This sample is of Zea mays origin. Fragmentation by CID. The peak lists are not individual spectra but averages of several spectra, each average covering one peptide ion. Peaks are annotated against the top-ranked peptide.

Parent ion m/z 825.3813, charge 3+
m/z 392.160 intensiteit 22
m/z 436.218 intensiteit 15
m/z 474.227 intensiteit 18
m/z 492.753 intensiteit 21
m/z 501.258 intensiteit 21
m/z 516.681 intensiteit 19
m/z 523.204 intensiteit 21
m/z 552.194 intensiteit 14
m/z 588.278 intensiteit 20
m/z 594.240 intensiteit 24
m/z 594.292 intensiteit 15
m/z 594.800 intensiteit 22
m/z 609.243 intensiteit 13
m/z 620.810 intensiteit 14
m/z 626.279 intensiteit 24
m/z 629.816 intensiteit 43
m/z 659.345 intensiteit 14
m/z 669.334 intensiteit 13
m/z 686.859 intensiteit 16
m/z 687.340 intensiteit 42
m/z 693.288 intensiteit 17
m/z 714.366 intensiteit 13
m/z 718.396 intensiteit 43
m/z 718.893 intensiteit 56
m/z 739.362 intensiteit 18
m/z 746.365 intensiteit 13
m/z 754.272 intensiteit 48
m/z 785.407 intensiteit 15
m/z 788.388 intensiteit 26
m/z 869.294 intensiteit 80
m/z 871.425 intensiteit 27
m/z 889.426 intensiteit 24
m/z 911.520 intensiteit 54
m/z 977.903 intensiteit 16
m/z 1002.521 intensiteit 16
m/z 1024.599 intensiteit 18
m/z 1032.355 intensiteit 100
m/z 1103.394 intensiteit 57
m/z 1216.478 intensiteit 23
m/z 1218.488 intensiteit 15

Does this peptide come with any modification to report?
Affirmative: carbamidomethylation on C2, carbamidomethylation on C18 and carbamidomethylation on C21.

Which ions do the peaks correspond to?
1032.36,y8
869.29,y7
1103.39,y9
754.27,y6
687.34,b7
871.43,b9-H2O
788.39,b8
594.24,y5
889.43,b9
1216.48,y10
392.16,y3
523.20,y4
588.28,b6
516.68,y8^2+
474.23,b4
1002.52,b10
659.35,a7
552.19,y9^2+
669.33,b7-H2O

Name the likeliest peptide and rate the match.
1. VC(cam)TLGGVTTLGQALAYDC(cam)AMC(cam)GR 0.99

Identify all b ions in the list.
b4, b6, b7, b8, b9 and b10.

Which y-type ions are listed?
y3, y4, y5, y6, y7, y8, y9 and y10.

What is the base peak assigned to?
m/z 1032.355, ion y8, the last 8 residues (YDCAMCGR), charge 1+.

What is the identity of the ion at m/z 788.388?
Identity of m/z 788.388: b8 - the first 8 residues (VCTLGGVT), charge 1+.